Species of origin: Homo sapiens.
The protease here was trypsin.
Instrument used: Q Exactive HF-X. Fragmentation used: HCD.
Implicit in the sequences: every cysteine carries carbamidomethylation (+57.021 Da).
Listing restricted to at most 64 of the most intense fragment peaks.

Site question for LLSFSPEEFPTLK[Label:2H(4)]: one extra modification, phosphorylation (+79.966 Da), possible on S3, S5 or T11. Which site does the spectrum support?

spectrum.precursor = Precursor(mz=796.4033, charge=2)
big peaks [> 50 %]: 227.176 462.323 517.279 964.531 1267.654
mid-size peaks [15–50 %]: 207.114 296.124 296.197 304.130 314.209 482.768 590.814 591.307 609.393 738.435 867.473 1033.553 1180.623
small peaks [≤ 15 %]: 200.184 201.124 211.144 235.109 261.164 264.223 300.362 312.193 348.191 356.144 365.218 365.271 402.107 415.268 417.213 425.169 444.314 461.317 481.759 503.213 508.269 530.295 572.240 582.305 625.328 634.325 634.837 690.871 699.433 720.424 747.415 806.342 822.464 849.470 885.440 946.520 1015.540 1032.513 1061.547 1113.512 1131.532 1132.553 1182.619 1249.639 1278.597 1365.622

The observation of b3 at 314.209, y9 at 1131.532 and y10 at 1278.597 is consistent with S5 and inconsistent with S3. There is a fit between y4 at 462.323, y5 at 609.393 and y8 at 964.531 and S5, and none between y4 at 462.323, y5 at 609.393 and y8 at 964.531 and T11. The modification lies on S5, hence LLSFS[Phospho]PEEFPTLK[Label:2H(4)].

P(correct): 0.99
Interpreted peaks: y2 = 264.22 | y3 = 365.27 | y4 = 462.32 | y5 = 609.39 | y6 = 738.44 | y7 = 867.47 | y8 = 964.53 | y8^2 = 482.77 | y9 = 1131.53 | y10 = 1278.60 | y11 = 1365.62 | b2 = 227.18 | b3 = 314.21 | y4-H2O = 444.31 | y6-H2O = 720.42 | y7-H2O = 849.47 | y8-H2O = 946.52 | y9-H3PO4 = 1033.55 | y9-H2O = 1113.51 | y9-H3PO4^2 = 517.28 | y10-H3PO4 = 1180.62 | y10-H3PO4^2 = 590.81 | y11-H3PO4 = 1267.65 | y11-H3PO4^2 = 634.33 | y12-H3PO4^2 = 690.87 | b3-H2O = 296.20 | b5-H3PO4 = 530.30 | b8-H3PO4 = 885.44 | b9-H3PO4 = 1032.51 | precursor-H3PO4^2 = 747.42 | LS internal = 201.12 | SF-CO internal = 207.11 | SF internal = 235.11 | PTL internal = 312.19 | LSF internal = 348.19 | PEE internal = 356.14 | SFS[Phospho] internal = 402.11 | PEEF internal = 503.21